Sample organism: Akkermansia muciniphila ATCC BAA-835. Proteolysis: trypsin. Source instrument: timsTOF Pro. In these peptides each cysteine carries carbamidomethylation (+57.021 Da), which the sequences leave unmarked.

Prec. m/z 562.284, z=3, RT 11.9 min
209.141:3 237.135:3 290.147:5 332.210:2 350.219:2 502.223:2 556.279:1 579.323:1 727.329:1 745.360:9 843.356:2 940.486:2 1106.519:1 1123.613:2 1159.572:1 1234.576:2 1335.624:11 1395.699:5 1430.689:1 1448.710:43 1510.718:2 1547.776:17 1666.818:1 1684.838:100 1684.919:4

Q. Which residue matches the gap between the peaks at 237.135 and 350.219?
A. The separation is 113.084, consistent with leucine or isoleucine (L/I) at residue mass 113.084.

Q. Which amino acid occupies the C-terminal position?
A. Residue: arginine (R).

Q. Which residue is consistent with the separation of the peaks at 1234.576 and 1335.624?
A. That is a gap of 101.048, so it matches threonine (T) (residue mass 101.048).

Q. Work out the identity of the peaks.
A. y2+ = 290.147; y4+ = 502.223; y6+ = 745.360; y9+ = 1106.519; y10+ = 1234.576; y11+ = 1335.624; y12+ = 1448.710; y13+ = 1547.776; b2+ = 237.135; b3+ = 350.219; b5+ = 579.323; b8+ = 940.486; b12+ = 1395.699; b13+ = 1510.718; y7-NH3+ = 843.356; y12-H2O+ = 1430.689; b3-H2O+ = 332.210; a2+ = 209.141; precursor-H2O+++ = 556.279; precursor+ = 1684.838

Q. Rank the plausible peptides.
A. HVITQFVDSRPDDR
Match confidence: confident, 99%

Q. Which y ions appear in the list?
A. y2, y4, y6, y9, y10, y11, y12 and y13.

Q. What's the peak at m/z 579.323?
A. m/z 579.323 is b5+: the first 5 residues (HVITQ), charge 1+.

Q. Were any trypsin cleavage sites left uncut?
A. None present.